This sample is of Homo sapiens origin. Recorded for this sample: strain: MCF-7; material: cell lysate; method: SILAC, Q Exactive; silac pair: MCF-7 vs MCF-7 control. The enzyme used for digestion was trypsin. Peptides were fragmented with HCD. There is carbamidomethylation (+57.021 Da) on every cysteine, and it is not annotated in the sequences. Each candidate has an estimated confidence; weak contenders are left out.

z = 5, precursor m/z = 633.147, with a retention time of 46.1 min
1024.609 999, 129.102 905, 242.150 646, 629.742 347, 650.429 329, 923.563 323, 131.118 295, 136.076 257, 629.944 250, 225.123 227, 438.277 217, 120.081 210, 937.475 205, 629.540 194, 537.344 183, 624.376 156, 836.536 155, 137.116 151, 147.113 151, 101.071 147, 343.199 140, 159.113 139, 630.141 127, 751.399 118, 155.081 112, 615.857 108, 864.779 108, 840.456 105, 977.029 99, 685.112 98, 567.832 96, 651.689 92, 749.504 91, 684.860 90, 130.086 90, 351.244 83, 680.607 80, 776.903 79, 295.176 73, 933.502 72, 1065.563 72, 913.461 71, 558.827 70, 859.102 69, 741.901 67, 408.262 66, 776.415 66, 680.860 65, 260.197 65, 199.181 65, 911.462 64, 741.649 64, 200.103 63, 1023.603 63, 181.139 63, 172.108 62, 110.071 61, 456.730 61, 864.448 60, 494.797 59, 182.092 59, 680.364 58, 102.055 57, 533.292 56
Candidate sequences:
#1 QALLKQGQDNLSSVKETQKKWAEQYLK (0.90)
Formula: C140H229N39O44
Calculated monoisotopic mass: 3160.6881 Da
Explained intensity: 42%
Peak annotations: 147.113 = y1+, 260.197 = y2+, 680.364 = y5+, 751.399 = y6+, 937.475 = y7+, 1065.563 = y8+, 533.292 = y8++, 776.415 = y12++, 840.456 = y13++, 933.502 = y15++, 977.029 = y16++, 651.689 = y16+++, 200.103 = b2+, 741.901 = b14++, 129.102 = y1-H2O+, 130.086 = y1-NH3+, 182.092 = b2-H2O+, 295.176 = b3-H2O+, 408.262 = b4-H2O+, 537.344 = b5-NH3+, 101.071 = a1+, 172.108 = a2+, 629.540 = parent-H2O^5, 629.742 = parent-NH3^5, 102.055 = E immonium, 136.076 = Y immonium, 629.944 = parent-NH3^5 13C, 630.141 = parent-NH3^5 13C2